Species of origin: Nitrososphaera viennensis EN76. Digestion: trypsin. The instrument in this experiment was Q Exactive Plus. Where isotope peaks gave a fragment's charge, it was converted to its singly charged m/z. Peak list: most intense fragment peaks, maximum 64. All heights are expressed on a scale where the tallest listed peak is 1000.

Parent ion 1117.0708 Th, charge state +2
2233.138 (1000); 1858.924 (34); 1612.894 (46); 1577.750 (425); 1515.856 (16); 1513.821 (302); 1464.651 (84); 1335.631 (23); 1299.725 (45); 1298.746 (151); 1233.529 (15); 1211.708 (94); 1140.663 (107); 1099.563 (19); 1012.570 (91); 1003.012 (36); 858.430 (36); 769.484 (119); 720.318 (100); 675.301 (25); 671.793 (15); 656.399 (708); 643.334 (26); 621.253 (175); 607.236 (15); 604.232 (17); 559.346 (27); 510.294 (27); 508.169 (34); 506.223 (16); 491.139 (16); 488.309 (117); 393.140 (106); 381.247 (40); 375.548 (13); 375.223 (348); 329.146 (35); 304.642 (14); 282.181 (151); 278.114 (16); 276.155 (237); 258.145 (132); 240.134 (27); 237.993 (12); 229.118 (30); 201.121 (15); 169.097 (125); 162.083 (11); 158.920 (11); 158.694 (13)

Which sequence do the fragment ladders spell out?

Converting the precursor at m/z 1117.0708 (2+) to neutral mass gives 2232.127 Da.

With water plus a proton (19.018) as the starting point, the y ladder from the C-terminus reads:
y2 276.155: +257.137 = possibly E + K, or R + T
y3 375.223: +99.068 = V
y4 488.309: +113.086 = L/I
y5 559.346: +71.037 = A
y6 656.399: +97.053 = P
y7 769.484: +113.085 = L/I
y9 1012.570: +243.086 = possibly D + Q, or E + N, or G + W
y10 1140.663: +128.093 = K
y11 1211.708: +71.045 = A
y12 1298.746: +87.038 = S
y14 1513.821: +215.075 = possibly N + T, or Q + S
y15 1612.894: +99.073 = V
Taking the last y ion from MH+ leaves 620.24 = a gap (residues unknown)

b ladder as read from the N-terminus, with a proton (1.007) as the base:
b2 229.118: +228.111 = possibly D + L/I, or E + V, or M + P
b4 506.223: +277.105 = possibly N + Y
b5 621.253: +115.030 = D
b6 720.318: +99.065 = V
b? 1335.631: +615.313 = a gap (residues unknown)
b? 1577.750: +242.119 = possibly E + L/I, or K + N, or N + Q
b? 1858.924: +281.174 = a gap (residues unknown)
What is left from the last b ion to MH+ less water: 356.20 = a gap (residues unknown)

Given the precursor mass, the b ion at 1335.631 and the y ion at 1012.570 break bonds that are 114.06 apart: N
Given the precursor mass, the b ion at 1335.631 and the y ion at 769.484 break bonds that are 129.03 apart: E

Reading, N- to C-terminus: [228.111][277.105]DV[215.075]SAKNELPALV[257.137] (unresolved stretches are given as masses). Leu and Ile weigh the same, so both are written L.

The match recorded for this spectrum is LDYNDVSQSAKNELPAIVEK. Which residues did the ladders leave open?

Gap 228.111 -> LD (228.111)
Gap 277.105 -> YN (277.106)
Gap 215.075 -> SQ (215.091)
Gap 257.137 -> EK (257.138)
Peptide mass: 2232.127 Da (calculated).

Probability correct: 0.99
Marked peaks:
2233.138  prec
656.399  y6
1577.750  b14
375.223  y3
1513.821  y14
276.155  y2
621.253  b5
1298.746  y12
282.181  internal LPA
258.145  y2-18
169.097  internal PA
769.484  y7
488.309  y4
1140.663  y10
393.140  internal DYN
720.318  b6
1211.708  y11
1012.570  y9
1464.651  b13
1612.894  y15
381.247  internal PAIV
1003.012  y18(2+)
329.146  internal NDV
1858.924  b17
508.169  internal DYND
229.118  b2
510.294  internal PAIVE
559.346  y5
1335.631  b12
604.232  b5-17
278.114  internal YN
506.223  b4
201.121  a2